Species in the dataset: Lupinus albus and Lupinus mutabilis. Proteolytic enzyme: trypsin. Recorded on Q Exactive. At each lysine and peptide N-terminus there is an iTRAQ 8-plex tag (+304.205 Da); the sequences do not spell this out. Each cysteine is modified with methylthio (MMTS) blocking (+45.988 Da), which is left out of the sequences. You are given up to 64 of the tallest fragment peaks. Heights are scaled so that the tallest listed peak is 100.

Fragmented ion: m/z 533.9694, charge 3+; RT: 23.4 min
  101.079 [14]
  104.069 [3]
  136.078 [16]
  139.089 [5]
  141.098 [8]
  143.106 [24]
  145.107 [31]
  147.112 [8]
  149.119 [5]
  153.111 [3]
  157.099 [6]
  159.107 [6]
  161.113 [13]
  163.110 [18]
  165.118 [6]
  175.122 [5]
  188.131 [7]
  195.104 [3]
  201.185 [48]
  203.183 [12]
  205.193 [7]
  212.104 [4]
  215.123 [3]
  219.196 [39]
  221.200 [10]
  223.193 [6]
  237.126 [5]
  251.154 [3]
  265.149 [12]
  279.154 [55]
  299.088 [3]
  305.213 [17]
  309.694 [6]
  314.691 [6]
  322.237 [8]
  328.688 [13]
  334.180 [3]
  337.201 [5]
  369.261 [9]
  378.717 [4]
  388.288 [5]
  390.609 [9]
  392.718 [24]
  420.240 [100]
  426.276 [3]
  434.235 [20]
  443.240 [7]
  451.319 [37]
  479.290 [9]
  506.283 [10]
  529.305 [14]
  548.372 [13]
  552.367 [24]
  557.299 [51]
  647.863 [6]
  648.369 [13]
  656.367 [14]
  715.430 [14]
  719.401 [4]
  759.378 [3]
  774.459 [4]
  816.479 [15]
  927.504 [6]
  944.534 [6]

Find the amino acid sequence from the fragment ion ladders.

Precursor m/z = 533.9694, charge = 3+, neutral mass = 1598.886 Da.

y ladder (C-terminus first), start = water + proton (19.018):
y1 451.319: +432.301 = K(+304.21)
y2 552.367: +101.048 = T
y3 715.430: +163.063 = Y
y4 816.479: +101.049 = T
y5 944.534: +128.055 = Q
Last y -> MH+ (whole peptide): 655.36 = a stretch of undetermined residues

b series, read from the N-terminus, starting from a proton (1.007):
b1 420.240: +419.233 = D with the terminal +304.21
b2 557.299: +137.059 = H
b3 656.367: +99.068 = V

The matching sequence is DHVQTYTK, which has a calculated mass of 1598.888 Da.

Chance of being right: 0.99
Fragment assignments: 451.319 is y1, 552.367 is y2, 715.430 is y3, 816.479 is y4, 944.534 is y5, 420.240 is b1, 557.299 is b2, 279.154 is b2++, 656.367 is b3, 328.688 is b3++, 392.718 is b4++, 443.240 is b5++, 927.504 is y5-NH3, 434.235 is b5-H2O++, 529.305 is a2, 136.078 is Y immonium, 305.213 is intact tag